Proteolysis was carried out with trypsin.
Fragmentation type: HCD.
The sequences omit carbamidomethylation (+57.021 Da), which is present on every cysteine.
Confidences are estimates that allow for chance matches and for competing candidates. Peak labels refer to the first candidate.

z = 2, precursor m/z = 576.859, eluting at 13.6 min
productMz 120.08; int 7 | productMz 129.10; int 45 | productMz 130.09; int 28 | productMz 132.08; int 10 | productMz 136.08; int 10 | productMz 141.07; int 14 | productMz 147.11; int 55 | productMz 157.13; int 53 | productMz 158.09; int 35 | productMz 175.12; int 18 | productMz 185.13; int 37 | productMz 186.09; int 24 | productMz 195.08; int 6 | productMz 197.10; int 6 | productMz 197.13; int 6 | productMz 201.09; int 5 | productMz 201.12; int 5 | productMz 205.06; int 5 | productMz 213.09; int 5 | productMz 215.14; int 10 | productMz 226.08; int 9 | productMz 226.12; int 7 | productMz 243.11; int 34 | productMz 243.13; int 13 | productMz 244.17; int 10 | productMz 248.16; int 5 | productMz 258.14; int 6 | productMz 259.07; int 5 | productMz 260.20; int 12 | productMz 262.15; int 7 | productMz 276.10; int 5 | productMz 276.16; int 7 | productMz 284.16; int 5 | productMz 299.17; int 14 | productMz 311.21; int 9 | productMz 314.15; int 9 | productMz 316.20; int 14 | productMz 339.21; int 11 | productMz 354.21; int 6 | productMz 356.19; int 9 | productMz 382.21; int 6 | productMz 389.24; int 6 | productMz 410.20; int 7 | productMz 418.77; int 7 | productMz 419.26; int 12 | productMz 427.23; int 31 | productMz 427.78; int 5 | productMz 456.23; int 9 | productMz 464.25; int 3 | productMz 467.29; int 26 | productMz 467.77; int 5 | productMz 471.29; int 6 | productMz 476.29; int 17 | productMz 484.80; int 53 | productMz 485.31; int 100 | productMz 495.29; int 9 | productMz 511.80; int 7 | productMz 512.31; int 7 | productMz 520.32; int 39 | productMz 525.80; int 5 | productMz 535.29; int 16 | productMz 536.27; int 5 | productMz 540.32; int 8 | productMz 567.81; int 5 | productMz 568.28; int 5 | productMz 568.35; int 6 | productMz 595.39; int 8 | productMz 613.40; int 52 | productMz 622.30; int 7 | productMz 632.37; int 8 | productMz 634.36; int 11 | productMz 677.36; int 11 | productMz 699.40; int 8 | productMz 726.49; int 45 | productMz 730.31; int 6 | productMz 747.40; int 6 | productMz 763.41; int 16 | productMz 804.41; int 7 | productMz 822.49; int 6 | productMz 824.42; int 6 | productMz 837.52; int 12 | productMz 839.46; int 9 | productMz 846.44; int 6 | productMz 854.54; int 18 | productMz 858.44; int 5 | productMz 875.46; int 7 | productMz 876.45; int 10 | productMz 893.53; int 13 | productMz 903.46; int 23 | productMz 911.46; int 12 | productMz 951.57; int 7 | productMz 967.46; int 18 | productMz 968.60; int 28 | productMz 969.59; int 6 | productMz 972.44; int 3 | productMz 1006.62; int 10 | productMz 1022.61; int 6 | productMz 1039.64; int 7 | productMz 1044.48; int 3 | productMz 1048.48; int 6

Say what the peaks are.
  147.11 y1 +K
  260.20 y2 +I
  485.31 y5 +PGA
  613.40 y6 +K
  726.49 y7 +I
  854.54 y8 +Q
  427.78 y8 2+
  484.80 y9 2+ +N
  520.32 y10 2+ +A
  185.13 b2 +LA
  299.17 b3 +N
  427.23 b4 +Q
  540.32 b5 +I
  822.49 b8 +KPG
  893.53 b9 +A
  129.10 y1-H2O
  130.09 y1-NH3
  837.52 y8-NH3
  419.26 y8-NH3 2+
  951.57 y9-NH3
  476.29 y9-NH3 2+
  511.80 y10-NH3 2+
  410.20 b4-NH3
  495.29 b10-NH3 2+
  157.13 a2
  226.12 int. PGA
  314.15 int. ANQ
  354.21 int. KPGA
  356.19 int. NQI

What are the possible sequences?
{"LANQIKPGAIK": "99%"}
Further peaks fit a co-eluting peptide: NAGM(ox)EVAM(ox)GLK/2 at m/z 576.77, with b2 186.09, b3 243.11, y4 464.25, y5 535.29, y6 634.36, y7 763.41, y9 967.46